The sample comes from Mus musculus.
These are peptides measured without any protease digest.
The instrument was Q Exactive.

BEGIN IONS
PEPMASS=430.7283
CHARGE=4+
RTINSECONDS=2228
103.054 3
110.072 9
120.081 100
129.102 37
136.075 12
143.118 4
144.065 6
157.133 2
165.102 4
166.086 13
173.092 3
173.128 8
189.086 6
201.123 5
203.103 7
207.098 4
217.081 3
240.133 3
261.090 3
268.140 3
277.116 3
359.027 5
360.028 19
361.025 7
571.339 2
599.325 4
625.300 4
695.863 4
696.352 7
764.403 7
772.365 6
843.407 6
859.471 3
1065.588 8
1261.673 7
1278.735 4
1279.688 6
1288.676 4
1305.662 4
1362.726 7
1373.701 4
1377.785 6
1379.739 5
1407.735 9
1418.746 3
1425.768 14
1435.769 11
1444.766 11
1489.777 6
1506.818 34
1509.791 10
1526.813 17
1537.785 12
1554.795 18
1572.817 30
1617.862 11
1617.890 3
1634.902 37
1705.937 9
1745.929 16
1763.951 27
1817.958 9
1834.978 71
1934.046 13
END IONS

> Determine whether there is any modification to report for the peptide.
Negative.

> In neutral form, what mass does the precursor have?
Take the m/z, subtract 1.00728, multiply what remains by 4, and you get 1718.884 Da.

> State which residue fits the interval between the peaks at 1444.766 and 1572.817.
A gap of 128.051 fits glutamine (Q), residue mass 128.059.

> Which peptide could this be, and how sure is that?
FQRPENALKRANEF - 99%

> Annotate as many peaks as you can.
166.09 -> y1 | 764.40 -> y6 | 1288.68 -> y11 | 1444.77 -> y12 | 1572.82 -> y13 | 772.37 -> b6 | 843.41 -> b7 | 1425.77 -> b12 | 1554.80 -> b13 | 277.12 -> y2-H2O | 859.47 -> y7-H2O | 1537.79 -> b13-NH3 | 1526.81 -> a13 | 120.08 -> immonium F

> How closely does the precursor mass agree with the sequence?
The theoretical m/z is 430.7286, which gives an error of -0.7 ppm.

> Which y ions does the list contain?
y1, y6, y11, y12 and y13.

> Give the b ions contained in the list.
b6, b7, b12 and b13.

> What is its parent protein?
Eukaryotic translation initiation factor 3 subunit A (Eif3a, P23116), residues 5 to 18.